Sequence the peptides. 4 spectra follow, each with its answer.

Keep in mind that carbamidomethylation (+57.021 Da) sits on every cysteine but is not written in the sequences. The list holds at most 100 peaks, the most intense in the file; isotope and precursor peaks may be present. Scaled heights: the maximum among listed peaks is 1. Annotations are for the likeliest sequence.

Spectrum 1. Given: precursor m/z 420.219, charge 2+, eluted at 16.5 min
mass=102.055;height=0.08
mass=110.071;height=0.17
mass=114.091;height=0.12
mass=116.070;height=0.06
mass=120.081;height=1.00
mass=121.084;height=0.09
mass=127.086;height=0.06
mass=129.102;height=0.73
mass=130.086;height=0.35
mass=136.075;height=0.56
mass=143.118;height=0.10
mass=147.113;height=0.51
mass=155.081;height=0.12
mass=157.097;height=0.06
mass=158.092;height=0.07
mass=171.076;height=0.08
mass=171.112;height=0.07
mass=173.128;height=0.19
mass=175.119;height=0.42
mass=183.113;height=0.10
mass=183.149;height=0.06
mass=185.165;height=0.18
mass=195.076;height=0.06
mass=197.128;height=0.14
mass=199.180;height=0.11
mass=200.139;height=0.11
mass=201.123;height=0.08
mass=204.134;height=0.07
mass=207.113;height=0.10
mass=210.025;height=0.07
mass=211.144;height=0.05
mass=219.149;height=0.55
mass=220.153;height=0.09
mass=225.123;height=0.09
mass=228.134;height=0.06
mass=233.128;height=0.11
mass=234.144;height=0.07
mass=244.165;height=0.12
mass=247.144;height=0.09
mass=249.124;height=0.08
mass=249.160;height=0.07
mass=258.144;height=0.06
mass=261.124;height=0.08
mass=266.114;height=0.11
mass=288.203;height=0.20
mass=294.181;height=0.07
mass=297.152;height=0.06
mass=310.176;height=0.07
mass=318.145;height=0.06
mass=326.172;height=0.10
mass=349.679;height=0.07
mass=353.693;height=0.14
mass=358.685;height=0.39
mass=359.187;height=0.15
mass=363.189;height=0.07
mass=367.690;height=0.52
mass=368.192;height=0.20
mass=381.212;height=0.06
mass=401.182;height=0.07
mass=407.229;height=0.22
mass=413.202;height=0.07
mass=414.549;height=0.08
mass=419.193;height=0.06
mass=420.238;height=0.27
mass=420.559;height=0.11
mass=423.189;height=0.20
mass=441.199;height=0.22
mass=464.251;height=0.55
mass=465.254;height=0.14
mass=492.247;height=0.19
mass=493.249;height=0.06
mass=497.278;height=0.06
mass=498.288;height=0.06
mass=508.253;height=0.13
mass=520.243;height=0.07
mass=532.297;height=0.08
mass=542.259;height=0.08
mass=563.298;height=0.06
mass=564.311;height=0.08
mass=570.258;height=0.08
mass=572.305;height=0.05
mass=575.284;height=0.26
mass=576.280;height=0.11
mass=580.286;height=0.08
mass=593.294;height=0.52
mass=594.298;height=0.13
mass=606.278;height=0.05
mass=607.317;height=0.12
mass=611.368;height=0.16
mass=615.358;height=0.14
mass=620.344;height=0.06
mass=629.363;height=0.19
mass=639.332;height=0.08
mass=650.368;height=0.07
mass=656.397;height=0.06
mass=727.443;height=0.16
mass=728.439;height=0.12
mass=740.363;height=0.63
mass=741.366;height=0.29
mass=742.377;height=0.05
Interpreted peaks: y1 147.113, y2 310.176, y3 407.229, y4 464.251, y5 593.294, y5^2 297.152, y6 740.363, b2 247.144, y1-H2O 129.102, y1-NH3 130.086, y5-H2O 575.284, a2 219.149, internal GPY 318.145, immonium E 102.055, immonium F 120.081, immonium Y 136.075, immonium F isotope 121.084, a2 isotope 220.153, y4 isotope 465.254, y5 isotope 594.298, y6 isotope 741.366
Putative peptide: VFEGPYK
Assignment confidence: 99%
Modified residues: none | Protein's organism: Homo sapiens

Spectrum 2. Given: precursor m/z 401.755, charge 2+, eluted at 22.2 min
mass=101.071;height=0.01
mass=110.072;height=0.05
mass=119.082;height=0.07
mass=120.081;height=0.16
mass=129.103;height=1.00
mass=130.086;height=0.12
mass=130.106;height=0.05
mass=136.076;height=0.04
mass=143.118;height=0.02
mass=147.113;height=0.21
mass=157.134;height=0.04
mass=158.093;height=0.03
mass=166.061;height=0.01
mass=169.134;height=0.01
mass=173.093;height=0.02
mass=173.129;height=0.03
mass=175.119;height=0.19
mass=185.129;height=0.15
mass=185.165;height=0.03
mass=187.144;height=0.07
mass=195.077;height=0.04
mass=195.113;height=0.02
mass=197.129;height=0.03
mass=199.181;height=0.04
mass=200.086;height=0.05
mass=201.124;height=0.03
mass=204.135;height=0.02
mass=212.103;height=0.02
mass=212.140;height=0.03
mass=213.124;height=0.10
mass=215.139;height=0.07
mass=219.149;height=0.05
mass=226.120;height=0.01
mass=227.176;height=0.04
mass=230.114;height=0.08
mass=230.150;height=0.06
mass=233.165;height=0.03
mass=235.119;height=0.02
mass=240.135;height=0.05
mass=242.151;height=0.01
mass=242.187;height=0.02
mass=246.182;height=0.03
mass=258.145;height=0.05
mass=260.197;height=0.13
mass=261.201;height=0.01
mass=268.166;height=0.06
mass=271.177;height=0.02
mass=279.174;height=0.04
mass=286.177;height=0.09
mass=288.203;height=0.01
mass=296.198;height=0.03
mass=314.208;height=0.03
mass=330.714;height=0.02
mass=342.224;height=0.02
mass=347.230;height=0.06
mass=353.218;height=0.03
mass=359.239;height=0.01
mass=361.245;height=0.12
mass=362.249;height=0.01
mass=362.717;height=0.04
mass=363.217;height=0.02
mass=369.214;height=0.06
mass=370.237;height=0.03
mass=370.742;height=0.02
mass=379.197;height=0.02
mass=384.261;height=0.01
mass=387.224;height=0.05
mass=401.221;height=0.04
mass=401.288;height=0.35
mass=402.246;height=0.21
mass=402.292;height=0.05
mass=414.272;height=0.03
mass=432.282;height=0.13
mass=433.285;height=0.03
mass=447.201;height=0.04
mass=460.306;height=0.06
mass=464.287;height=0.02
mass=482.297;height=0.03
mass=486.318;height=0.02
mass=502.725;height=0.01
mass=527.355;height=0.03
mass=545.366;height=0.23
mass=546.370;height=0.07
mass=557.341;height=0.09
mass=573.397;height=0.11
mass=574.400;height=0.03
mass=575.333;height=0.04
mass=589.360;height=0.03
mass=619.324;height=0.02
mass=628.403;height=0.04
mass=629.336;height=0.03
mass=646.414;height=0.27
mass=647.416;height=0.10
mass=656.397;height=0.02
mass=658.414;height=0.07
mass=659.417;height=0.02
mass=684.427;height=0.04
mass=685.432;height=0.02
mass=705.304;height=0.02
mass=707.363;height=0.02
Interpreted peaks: y1 147.113, y2 260.197, y3 347.230, y5 573.397, b2 230.114, b6 656.397, y1-H2O 129.103, y1-NH3 130.086, y2-H2O 242.187, y6-NH3 684.427, y6-H2O^2 342.224, b2-H2O 212.103, a6 628.403, immonium Q 101.071, y1-H2O isotope 130.106, y2 isotope 261.201, y5 isotope 574.400, y6-NH3 isotope 685.432
Putative peptide: TQILSIK
Assignment confidence: 99%
Modified residues: none | Protein's organism: Homo sapiens

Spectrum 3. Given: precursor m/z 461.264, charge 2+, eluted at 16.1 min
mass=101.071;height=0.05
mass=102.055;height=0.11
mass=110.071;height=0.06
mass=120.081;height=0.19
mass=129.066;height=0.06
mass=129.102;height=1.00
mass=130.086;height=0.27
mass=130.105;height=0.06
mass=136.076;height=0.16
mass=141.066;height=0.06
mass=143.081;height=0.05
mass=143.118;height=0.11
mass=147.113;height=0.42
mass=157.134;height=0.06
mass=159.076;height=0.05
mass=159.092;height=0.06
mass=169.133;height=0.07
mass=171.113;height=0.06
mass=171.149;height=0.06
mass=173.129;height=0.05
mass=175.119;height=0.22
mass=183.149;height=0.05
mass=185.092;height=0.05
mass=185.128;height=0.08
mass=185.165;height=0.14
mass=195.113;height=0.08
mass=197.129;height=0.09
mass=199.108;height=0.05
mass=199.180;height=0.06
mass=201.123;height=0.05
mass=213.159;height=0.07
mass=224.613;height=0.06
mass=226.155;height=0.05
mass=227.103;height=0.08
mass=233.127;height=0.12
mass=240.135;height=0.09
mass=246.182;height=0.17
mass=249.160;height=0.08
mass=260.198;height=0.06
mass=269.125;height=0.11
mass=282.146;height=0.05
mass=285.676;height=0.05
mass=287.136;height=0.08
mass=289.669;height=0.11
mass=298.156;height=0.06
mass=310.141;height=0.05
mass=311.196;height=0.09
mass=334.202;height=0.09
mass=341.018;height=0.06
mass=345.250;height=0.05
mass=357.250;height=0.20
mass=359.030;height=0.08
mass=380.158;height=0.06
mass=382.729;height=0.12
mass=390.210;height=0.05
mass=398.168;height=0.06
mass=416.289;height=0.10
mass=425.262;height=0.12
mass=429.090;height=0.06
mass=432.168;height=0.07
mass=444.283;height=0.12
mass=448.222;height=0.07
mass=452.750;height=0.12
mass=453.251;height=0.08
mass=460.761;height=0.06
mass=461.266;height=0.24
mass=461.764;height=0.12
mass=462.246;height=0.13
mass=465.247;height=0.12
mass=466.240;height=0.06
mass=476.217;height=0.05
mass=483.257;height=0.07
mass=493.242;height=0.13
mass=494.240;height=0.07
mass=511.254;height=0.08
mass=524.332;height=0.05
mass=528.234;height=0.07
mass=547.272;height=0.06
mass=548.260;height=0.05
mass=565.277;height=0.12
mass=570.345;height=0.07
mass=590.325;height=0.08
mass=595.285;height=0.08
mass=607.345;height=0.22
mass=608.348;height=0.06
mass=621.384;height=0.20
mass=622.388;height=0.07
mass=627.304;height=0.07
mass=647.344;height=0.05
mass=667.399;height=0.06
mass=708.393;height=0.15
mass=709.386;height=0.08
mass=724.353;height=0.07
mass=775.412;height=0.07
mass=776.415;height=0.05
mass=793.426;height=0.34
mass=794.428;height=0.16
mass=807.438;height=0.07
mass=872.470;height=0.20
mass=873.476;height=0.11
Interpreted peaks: y1 147.113, y2 260.198, y3 357.250, y4 444.283, y5 607.345, y6 793.426, b4 565.277, b6 775.412, y1-H2O 129.102, y1-NH3 130.086, y5-NH3 590.325, b2-NH3 298.156, b4-H2O 547.272, parent-NH3^2 452.750, parent^2 461.266, immonium Y 136.076, immonium W 159.092, y1-H2O isotope 130.105, parent-NH3^2 isotope 453.251, parent^2 isotope 461.764, y5 isotope 608.348, b6 isotope 776.415, y6 isotope 794.428
Putative peptide: KWYSPIK
Assignment confidence: 99%
Modified residues: none | Protein's organism: Homo sapiens

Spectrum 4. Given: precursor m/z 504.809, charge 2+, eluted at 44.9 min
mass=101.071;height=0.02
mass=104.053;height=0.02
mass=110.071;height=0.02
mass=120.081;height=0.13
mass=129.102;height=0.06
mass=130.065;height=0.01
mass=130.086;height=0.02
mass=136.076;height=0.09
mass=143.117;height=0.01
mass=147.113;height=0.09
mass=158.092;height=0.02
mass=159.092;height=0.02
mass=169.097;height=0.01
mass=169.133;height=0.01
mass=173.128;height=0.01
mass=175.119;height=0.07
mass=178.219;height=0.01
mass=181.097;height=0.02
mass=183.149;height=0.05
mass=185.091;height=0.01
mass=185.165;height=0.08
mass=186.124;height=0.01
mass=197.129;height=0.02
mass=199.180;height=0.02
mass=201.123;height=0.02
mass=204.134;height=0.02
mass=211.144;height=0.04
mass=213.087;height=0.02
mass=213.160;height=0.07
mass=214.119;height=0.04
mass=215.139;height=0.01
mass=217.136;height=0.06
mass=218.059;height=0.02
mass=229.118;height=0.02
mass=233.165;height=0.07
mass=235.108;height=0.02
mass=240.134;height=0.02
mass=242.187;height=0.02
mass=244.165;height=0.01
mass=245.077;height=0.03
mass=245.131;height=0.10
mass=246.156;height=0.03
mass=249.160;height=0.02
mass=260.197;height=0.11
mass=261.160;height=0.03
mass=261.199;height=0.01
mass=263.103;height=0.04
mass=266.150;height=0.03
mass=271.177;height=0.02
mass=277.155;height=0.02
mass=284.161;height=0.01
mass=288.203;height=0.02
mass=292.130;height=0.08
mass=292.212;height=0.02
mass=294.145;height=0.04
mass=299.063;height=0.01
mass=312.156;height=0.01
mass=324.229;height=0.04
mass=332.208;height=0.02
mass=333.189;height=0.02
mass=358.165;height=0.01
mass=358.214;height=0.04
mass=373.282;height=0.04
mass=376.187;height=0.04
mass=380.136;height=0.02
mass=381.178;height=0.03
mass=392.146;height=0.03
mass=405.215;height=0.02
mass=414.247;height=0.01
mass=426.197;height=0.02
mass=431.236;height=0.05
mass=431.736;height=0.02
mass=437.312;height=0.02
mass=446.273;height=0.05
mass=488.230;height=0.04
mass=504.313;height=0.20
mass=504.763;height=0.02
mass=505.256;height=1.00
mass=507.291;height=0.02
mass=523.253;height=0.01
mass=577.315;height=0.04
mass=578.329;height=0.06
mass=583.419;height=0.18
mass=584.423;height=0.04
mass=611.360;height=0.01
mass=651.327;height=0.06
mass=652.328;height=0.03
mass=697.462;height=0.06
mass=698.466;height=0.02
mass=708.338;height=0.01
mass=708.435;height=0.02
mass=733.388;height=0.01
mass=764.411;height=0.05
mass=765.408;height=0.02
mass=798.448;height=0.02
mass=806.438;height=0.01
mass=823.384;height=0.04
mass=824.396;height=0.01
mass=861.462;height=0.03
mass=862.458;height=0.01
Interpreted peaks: y1 147.113, y2 260.197, y3 373.282, y5 583.419, y5^2 292.212, y6 697.462, b2 213.087, b3 312.156, b4 426.197, b5 523.253, y1-H2O 129.102, y1-NH3 130.086, y2-H2O 242.187, b3-H2O 294.145, a2 185.091, a3 284.161, internal PIL 324.229, internal PILI 437.312, immonium Q 101.071, y2 isotope 261.199, y5 isotope 584.423, y6 isotope 698.466
Putative peptide: [-17.0265]-QTVNPILIK
Assignment confidence: 99%
Modified residues: cyclisation to pyroglutamate on the N-terminus | Protein's organism: Homo sapiens

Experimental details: Sample: Homo sapiens. Recorded for this sample: strain: HEK-293T; material: cells; genotype: Flag empty vector; treatment: anti-Flag immunoprecipitation; time: 48 h after transfection; extract: Flag M2-agarose pull-down, SDS-PAGE. Proteolytic enzyme: trypsin. The measurements used Orbitrap Fusion Lumos as the mass spectrometer and HCD for fragmentation.